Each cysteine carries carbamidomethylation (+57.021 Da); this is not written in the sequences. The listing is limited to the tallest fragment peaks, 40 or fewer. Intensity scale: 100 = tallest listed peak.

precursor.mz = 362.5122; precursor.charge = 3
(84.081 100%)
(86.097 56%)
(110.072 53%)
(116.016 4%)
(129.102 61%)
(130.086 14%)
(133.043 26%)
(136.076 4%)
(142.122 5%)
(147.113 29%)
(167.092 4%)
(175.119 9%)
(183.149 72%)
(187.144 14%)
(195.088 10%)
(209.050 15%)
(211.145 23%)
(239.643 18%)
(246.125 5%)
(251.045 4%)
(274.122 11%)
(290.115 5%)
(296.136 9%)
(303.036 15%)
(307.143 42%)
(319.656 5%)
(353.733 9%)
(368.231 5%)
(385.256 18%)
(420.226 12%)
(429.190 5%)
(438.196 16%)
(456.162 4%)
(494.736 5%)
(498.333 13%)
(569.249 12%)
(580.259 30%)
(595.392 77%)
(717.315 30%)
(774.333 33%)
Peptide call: PLTGHCLCK
How sure: firm, 99%
Modified residues: only the fixed ones
Monoisotopic mass: 1084.5158 Da
Share of listed intensity explained: 74%
Bonds covered: 8 of 8
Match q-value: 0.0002
Source protein: CENP-V/GFA domain-containing protein (BJF96_g9300, A0A2J8DU20)
Location: 2-10
Species: Verticillium dahliae
Precursor neutral mass: 1084.515 Da
Residues whose order the peaks leave open: none
Assigned peaks: y1 (147.113); y2 (307.143); y3 (420.226); y4 (580.259); y5 (717.315); y6 (774.333); y7++ (438.196); y8++ (494.736); b2 (211.145); y1-H2O (129.102); y1-NH3 (130.086); y2-NH3 (290.115); y7-H2O++ (429.190); a2 (183.149); internal GH-CO (167.092); internal GH (195.088); internal CL-CO (246.125); internal CL (274.122); internal TGH (296.136); internal TGHC (456.162); imm K-NH3 (84.081); imm L/I (86.097); imm H (110.072); imm C(cam) (133.043)

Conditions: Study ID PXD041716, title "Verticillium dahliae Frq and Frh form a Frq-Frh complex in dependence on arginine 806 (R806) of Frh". The sample was obtained from Verticillium dahliae JR2. The sample: strain: JR2; material: mycelium; medium: simulated xylem medium; time: 2 days; extract: GFP pull-down eluate. Protein digestion was performed with trypsin. What were the spectra measured on? Q Exactive HF. Note that fragments of known charge are reported as if singly charged.